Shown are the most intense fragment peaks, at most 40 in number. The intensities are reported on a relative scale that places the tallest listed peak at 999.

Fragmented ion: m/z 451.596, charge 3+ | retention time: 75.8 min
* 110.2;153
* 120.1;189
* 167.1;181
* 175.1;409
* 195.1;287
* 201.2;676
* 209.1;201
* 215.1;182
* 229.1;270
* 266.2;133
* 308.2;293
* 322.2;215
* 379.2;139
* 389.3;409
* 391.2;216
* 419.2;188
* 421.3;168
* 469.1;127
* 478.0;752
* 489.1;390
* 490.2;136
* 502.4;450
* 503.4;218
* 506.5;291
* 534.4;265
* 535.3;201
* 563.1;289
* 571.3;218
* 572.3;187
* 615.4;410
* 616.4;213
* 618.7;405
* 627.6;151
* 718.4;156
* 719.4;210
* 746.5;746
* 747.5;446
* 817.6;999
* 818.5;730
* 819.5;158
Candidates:
1. VELGHAMLLTLR 0.99
Calculated monoisotopic mass: 1351.7646 Da; Cleavages seen: 10 of 11; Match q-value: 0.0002; Neutral mass: 1351.766 Da; Stretches of unproven order: T10-L11
Assignments: imm H = 110.2, y1 = 175.1, y3++ = 195.1, a2 = 201.2, b2 = 229.1, y3 = 389.3, y8++ = 478.0, y4 = 502.4, y9++ = 506.5, y10++ = 563.1, y5 = 615.4, y5 isotope = 616.4, y11++ = 627.6, y6 = 746.5, y6 isotope = 747.5, y7 = 817.6

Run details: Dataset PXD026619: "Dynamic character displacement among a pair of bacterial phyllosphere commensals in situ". The study covers Rhizobium sp. Leaf68 and Sphingomonas sp. Leaf257. Proteolysis was carried out with trypsin. Run on Orbitrap Fusion, fragmented with HCD. Fragment m/z values are accurate only to about 0.5.